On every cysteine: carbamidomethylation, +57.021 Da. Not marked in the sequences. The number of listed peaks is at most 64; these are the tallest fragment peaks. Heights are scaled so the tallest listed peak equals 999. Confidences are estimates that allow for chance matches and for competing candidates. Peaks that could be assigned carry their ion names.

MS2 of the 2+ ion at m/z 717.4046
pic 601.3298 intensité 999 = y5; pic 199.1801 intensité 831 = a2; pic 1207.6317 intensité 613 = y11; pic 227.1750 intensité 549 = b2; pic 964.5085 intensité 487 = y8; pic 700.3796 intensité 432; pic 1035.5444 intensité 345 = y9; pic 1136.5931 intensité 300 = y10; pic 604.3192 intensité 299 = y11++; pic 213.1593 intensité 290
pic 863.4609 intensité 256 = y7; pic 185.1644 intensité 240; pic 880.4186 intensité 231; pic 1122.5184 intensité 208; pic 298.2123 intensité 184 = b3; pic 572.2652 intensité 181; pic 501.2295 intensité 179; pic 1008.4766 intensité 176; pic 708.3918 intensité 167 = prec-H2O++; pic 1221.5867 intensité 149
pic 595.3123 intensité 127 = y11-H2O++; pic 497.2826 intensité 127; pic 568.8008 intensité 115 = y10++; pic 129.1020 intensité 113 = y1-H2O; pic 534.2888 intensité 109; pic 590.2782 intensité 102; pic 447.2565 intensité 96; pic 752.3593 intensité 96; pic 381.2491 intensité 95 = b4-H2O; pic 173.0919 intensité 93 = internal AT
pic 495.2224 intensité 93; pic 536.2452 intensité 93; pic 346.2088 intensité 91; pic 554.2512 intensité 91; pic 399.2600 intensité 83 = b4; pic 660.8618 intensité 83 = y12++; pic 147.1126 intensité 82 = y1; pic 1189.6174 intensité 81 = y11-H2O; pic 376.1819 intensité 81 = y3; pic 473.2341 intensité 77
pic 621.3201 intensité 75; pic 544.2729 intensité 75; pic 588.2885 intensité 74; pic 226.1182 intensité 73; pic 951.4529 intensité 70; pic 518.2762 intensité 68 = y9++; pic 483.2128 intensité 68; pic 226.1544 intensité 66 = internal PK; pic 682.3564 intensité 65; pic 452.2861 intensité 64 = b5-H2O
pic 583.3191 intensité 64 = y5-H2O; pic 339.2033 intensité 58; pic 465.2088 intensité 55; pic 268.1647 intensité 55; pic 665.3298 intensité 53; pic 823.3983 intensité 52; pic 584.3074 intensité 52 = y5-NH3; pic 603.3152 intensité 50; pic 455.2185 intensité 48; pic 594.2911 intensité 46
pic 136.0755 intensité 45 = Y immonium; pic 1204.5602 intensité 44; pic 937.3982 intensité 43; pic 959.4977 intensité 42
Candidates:
1. LIATATYVPKNDK (almost certain)
Modifications: none
Calculated monoisotopic mass: 1432.7926 Da
Precursor error: +1.4 ppm
Share of listed intensity explained: 61%
Cleavages seen: 9 of 12
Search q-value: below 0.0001
Order not fixed by the main ion series: Y7-V8, P9-K10, N11-D12
Another precursor seems to contribute: IVVNGAGASAVSCTK, 2+, precursor 717.37. Ions: 213.1593 (b2); 495.2224 (y4); 594.2911 (y5); 665.3298 (y6); 752.3593 (y7); 823.3983 (y8); 880.4186 (y9); 951.4529 (y10); 1008.4766 (y11); 1122.5184 (y12); 1221.5867 (y13)

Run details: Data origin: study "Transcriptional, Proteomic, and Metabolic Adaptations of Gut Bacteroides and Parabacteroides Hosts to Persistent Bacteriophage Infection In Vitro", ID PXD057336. The proteins were cleaved with trypsin. Setup: Orbitrap Exploris 480, HCD.